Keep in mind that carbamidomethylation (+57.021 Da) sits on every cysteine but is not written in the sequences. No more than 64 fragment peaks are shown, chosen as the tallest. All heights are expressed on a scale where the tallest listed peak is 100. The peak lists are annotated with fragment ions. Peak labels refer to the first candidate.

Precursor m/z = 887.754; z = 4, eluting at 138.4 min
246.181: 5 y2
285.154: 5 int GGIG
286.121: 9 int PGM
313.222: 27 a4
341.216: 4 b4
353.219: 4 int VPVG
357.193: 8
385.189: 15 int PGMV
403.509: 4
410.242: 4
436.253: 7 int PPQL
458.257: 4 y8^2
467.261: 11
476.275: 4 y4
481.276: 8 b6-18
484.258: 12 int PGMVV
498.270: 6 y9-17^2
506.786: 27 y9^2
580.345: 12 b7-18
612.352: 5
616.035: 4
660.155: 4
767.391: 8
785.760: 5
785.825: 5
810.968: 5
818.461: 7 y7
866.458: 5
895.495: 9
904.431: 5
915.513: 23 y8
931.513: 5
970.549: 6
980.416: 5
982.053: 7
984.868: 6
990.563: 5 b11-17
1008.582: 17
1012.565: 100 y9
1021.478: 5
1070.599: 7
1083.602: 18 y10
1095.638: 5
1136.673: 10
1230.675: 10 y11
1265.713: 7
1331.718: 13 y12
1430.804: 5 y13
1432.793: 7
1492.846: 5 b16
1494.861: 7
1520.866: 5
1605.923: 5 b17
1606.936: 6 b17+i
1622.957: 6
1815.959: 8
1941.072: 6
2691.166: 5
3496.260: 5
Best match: IGGIGTVPVGRVETGVLKPGMVVTFAPPQLTTEVK
Estimated probability: 0.90
Chemical formula: C161H271N41O46S; Intensity explained: 62%; Cleavages seen: 12 of 34

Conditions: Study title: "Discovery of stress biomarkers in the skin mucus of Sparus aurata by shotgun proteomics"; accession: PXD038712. organism=Sparus aurata. Skin mucus diluted, solubilised with DTT/EDTA buffer, cleaned up with a 2D clean-up kit, SP3 preparation, trypsin/LysC digestion; nanoLC C18 (50 cm) on Q Exactive, positive DDA top-10 HCD. Sample details: material: skin mucus; treatment: hypoxia. The peptides come from proteins digested with trypsin. What were the spectra measured on? Q Exactive.